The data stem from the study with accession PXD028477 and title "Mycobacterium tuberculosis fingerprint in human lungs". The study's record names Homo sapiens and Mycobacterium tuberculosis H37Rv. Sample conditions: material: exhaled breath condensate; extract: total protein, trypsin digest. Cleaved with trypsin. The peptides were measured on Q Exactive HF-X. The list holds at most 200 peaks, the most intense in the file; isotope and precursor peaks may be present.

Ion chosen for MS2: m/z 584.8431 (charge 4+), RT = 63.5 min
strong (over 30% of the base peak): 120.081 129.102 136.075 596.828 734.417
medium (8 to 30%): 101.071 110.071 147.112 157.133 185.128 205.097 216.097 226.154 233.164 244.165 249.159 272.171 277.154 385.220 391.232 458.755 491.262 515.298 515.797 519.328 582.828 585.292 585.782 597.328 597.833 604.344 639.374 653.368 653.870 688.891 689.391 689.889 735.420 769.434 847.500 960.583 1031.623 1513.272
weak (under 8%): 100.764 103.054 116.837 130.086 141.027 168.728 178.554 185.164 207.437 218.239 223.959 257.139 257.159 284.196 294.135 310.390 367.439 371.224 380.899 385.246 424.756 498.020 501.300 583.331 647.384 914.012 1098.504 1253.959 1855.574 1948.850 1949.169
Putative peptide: FGTKVVHFIYIAILSQKFPK (prob. 0.99)
PTMs: none; Explained intensity: 74%; Cleavages seen: 14 of 19; From protein: Afamin (AFM, P43652); Residues: 230-249; Neutral mass: 2335.343 Da; Residues the ladder does not order: F1-G2, T3-H7
Matched peaks: 120.081 imm. F; 596.828 b10++; 129.102 y1-H2O; 136.075 imm. Y; 734.417 y6; 688.891 b12++; 244.165 y2; 458.755 b8++; 515.298 b9++; 597.328 b10++ iso1; 847.500 y7; 110.071 imm. H; 769.434 b7; 653.870 b11++ iso1; 515.797 b9++ iso1; 249.159 int IY-CO; 735.420 y6 iso1; 491.262 int SQKF; 653.368 b11++; 147.112 y1; 689.391 b12++ iso1; 157.133 int IA-CO; 391.232 y3; 385.220 b7++; 277.154 int IY; 101.071 imm. Q; 960.583 y8; 689.889 b12++ iso2; 226.154 y2-H2O; 1031.623 y9; 216.097 int SQ; 205.097 b2; 185.128 int IA; 519.328 y4; 597.833 b10++ iso2; 647.384 y5; 385.246 int AILS; 257.159 int QK; 130.086 y1-NH3